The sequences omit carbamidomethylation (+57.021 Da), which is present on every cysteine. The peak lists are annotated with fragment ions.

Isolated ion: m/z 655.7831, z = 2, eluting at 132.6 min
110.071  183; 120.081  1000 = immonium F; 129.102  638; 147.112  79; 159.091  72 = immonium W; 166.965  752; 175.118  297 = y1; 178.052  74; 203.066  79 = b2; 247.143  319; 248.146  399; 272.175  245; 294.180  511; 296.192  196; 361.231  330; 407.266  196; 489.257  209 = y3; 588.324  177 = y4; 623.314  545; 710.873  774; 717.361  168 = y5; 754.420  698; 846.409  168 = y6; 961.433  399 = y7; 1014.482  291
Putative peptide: SDFDEEVWQR [high]
Monoisotopic mass: 1309.5575 Da | Matched intensity: 29% | Backbone bonds with an ion: 7 of 9 | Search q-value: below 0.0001 | Source protein: Glucose-6-phosphate 1-dehydrogenase (zwf, Q88C32) | Location: 73-82 | Taxon: Pseudomonas putida | Observed mass: 1309.552 Da

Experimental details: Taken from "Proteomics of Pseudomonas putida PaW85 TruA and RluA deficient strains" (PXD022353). Taxon: Pseudomonas putida KT2440. The sample: strain: PaW85 (KT2440 isogenic); material: whole cells; genotype: rluA deletion; medium: M9 glucose + casamino acids; time: mid-log phase. Cleaved with trypsin. Spectrometer: LTQ Orbitrap XL.